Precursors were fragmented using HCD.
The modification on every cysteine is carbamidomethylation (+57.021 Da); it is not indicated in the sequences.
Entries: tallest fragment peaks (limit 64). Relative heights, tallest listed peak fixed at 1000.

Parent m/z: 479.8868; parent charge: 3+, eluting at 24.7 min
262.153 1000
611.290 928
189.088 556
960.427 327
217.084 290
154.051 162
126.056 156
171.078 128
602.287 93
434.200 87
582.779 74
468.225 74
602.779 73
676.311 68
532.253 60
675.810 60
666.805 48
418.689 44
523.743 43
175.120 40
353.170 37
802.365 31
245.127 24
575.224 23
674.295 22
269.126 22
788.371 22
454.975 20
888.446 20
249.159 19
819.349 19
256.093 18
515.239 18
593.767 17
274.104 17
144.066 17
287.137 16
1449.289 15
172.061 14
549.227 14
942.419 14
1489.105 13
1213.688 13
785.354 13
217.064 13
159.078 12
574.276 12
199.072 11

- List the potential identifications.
  #1 SEGTQVMRN(deam)GDSR | firm, 99%

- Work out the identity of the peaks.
  262.153 → y2
611.290 → y11²⁺
189.088 → a2
217.084 → b2
602.287 → b6
434.200 → y4
582.779 → y10²⁺
468.225 → y8²⁺
602.779 → y11-NH3²⁺
676.311 → y12²⁺ isotope
532.253 → y9²⁺
675.810 → y12²⁺
666.805 → y12-H2O²⁺
418.689 → y7²⁺
523.743 → y9-NH3²⁺
175.120 → y1
353.170 → y6²⁺
245.127 → y2-NH3
269.126 → int GTQ-H2O
819.349 → y7-NH3
256.093 → b3-H2O
274.104 → b3
287.137 → int GTQ
549.227 → y5
159.078 → int GT
199.072 → b2-H2O